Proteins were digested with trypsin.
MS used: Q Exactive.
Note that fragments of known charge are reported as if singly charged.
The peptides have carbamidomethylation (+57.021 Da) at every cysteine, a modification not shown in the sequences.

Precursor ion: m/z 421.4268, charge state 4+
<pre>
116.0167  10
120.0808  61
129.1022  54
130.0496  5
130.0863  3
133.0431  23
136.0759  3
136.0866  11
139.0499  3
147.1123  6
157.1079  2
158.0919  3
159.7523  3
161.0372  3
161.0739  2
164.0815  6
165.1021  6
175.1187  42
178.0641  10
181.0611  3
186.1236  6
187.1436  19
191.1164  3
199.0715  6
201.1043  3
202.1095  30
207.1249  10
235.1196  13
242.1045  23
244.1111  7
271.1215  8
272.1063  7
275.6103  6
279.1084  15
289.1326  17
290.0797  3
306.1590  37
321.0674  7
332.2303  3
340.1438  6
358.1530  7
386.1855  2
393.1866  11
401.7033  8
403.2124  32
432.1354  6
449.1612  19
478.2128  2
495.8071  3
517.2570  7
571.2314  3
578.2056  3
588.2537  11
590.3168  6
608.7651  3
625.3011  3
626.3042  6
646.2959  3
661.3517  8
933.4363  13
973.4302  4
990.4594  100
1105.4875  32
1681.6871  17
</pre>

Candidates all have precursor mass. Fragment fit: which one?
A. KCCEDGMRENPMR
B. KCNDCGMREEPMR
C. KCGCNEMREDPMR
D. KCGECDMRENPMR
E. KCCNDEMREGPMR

Option: A; peptide: KCCEDGMRENPMR. Matched b and y ions per candidate: 13 for A, 5 for B, 5 for C, 9 for D and 6 for E.

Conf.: 99%
Peak labels: 175.1187 y(1); 306.1590 y(2); 403.2124 y(3); 202.1095 y(3)(2+); 517.2570 y(4); 646.2959 y(5); 401.7033 y(6)(2+); 933.4363 y(7); 990.4594 y(8); 1105.4875 y(9); 289.1326 b(2); 449.1612 b(3); 578.2056 b(4); 157.1079 y(1)-H2O; 158.0919 y(1)-NH3; 386.1855 y(3)-NH3; 393.1866 y(6)-NH3(2+); 973.4302 y(8)-NH3; 608.7651 y(10)-H2O(2+); 271.1215 b(2)-H2O; 272.1063 b(2)-NH3; 432.1354 b(3)-NH3; 290.0797 internal CE; 321.0674 internal CC; 133.0431 imm. C(cam)